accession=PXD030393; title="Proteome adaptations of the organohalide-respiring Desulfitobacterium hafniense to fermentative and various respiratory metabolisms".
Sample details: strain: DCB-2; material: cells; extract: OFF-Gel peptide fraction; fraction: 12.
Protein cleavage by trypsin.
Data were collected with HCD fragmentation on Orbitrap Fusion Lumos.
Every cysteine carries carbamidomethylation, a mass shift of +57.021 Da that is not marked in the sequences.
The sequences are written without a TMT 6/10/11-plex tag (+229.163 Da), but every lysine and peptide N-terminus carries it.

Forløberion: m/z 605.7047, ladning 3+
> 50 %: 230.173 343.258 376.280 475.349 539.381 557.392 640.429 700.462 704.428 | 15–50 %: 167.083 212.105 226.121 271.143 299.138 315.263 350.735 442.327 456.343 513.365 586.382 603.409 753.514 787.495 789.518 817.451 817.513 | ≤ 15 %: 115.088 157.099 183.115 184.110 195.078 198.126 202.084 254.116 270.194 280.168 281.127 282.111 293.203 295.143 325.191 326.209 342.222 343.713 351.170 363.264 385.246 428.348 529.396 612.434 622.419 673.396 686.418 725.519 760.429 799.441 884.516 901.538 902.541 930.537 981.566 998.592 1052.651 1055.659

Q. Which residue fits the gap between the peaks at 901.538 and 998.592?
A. The spacing of 97.054 matches proline (P), whose residue mass is 97.053.

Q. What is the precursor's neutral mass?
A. (m/z − 1.00728) × 3 = 1814.092 Da.

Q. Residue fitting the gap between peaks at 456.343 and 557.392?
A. The two peaks differ by 101.049; this matches threonine (T), residue mass 101.048.

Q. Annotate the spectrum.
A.
internal-PN-CO	184.110
internal-PQ-CO	198.126
internal-NS	202.084
internal-PN	212.105
internal-PQ	226.121
tag ion	230.173
internal-PNS-H2O	281.127
internal-PNS	299.138
a(1)	315.263
internal-LPN	325.191
y(4)-NH3++	342.222
b(1)	343.258
y(4)++	350.735
y(1)	376.280
y(5)-H2O++	385.246
a(2)	428.348
b(2)	456.343
y(2)	475.349
a(3)	529.396
b(3)-H2O	539.381
b(3)	557.392
y(3)-NH3	586.382
y(3)	603.409
b(4)-CH4SO	640.429
b(4)-H2O	686.418
y(4)	700.462
b(4)	704.428
b(5)-CH4SO	753.514
y(5)	787.495
a(5)	789.518
b(5)	817.513
y(6)-NH3	884.516
y(6)	901.538
y(6) 13C	902.541
y(7)-NH3	981.566
y(7)	998.592

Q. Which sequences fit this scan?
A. IITM(ox)LPNSPQVK
Certainty: 99%

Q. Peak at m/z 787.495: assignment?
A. The peak at m/z 787.495 is assigned to y(5), which represents the last 5 residues (SPQVK), charge 1+.

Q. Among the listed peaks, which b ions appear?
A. b1, b2, b3, b4 and b5.

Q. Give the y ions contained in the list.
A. y1, y2, y3, y4, y5, y6 and y7.

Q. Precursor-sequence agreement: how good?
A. The m/z calculates to 605.6987, so the error is +10.0 ppm.